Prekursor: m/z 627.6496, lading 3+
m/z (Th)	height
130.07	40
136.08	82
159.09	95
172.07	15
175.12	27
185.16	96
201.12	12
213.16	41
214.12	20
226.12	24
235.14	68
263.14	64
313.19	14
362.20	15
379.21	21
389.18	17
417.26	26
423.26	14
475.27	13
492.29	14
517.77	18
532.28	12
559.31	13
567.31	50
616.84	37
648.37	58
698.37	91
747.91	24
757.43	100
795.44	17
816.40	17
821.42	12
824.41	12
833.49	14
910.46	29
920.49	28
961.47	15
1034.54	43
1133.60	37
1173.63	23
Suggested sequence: QIHLMNSFDFPQYLK
Certainty: 99%
PTMs: none
Bonds covered: 7 of 14
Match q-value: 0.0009
Measured neutral mass: 1879.927 Da
Order not fixed by the main ion series: Q1-H3, M5-S7, P11-Q12, Y13-K15
Annotation: imm(Y) = 136.08; y5 = 648.37; y7 = 910.46; b3 = 379.21; y6 = 795.44; y3 = 423.26; b4 = 492.29; b4-NH3 = 475.27; b7 = 824.41
Another precursor seems to contribute: LVEGILHAPDAGWGNLVYVVNYPKDNKR (5+, m/z 628.33): y1 = 175.12; b2 = 213.16; y3 = 417.26; y4 = 532.28; y6 = 757.43; b8 = 833.49; y7 = 920.49; y8 = 1034.54; y9 = 1133.60; b12 = 1173.63

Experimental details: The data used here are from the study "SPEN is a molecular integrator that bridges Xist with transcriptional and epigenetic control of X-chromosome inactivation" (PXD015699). Taxon: Mus musculus. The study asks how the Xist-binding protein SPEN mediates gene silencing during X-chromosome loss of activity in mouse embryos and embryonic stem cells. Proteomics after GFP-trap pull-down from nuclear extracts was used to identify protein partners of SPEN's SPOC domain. Sample conditions: material: nuclear extract; extract: GFP-trap immunoprecipitate. Proteins were subjected to digestion with trypsin. Run on Q Exactive HF-X, fragmented with HCD.